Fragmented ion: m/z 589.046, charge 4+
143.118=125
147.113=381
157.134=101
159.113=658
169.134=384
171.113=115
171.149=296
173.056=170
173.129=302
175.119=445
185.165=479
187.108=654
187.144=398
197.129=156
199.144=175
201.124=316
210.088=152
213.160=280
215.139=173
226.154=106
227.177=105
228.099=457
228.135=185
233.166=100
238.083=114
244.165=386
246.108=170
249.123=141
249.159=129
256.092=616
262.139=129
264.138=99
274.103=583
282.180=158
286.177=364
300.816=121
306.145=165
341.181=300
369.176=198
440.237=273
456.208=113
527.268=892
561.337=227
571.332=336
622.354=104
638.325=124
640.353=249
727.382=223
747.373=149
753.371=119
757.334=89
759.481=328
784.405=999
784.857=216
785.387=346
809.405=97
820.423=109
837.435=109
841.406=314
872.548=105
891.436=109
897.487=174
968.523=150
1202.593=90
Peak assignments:
175.119 y1 +R
440.237 y4 +GHA
527.268 y5 +S
264.138 y5^2+
640.353 y6 +I
727.382 y7 +S
784.405 y8 +G
262.139 y8^3+
897.487 y9 +I
968.523 y10 +A
1202.593 y12 +SM[Oxidation]
784.857 y16^2+
841.406 y17^2+ +L
173.056 b2 +N[Deamidated]G
274.103 b3 +T
785.387 b16^2+
809.405 y17-64^2+
256.092 b3-18
369.176 b4-18
456.208 b5-18
246.108 a3
228.135 int(LGG)
286.177 int(SVV)
Possible peptides:
1. N[Deamidated]GTISVVLGGDHSM[Oxidation]AIGSISGHAR - 95%
Theoretical neutral mass: 2352.1492 Da
Bond coverage: 13 of 23
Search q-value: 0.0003
Protein: Arginase-1 (Arg1, P07824)
Precursor neutral mass: 2352.155 Da

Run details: Origin (species): Rattus norvegicus. Conditions of this sample: strain: Sprague-Dawley; material: liver; treatment: disulfiram; dose: 100 mg/kg body weight; medium: standard diet; time: 12 weeks. Cleavage enzyme: trypsin. Data were collected with HCD fragmentation on Q Exactive.